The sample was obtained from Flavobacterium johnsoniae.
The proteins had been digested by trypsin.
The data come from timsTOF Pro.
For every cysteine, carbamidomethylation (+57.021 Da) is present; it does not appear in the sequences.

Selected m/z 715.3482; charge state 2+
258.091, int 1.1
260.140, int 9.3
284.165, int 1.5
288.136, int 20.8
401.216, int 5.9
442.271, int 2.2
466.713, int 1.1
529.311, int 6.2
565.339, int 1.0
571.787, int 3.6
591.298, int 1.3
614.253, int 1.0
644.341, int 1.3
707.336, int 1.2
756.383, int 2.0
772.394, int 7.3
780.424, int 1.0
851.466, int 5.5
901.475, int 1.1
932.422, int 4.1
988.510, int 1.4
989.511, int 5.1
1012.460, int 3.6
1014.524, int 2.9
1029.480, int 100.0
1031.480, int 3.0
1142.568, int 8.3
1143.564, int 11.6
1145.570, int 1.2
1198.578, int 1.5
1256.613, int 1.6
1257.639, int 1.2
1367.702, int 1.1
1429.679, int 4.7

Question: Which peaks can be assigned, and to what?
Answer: internal PC at 258.09, a2 at 260.14, b2 at 288.14, b3 at 401.22, y4 at 442.27, y8 2+ at 466.71, y5 at 529.31, y10 2+ at 571.79, y6 at 644.34, y7 at 772.39, y8 at 932.42, y9-NH3 at 1012.46, y9 at 1029.48, y10 at 1142.57, y10 isotope at 1143.56

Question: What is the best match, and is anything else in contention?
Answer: TWIPCQDSPGIR
Confidence in the match: 0.99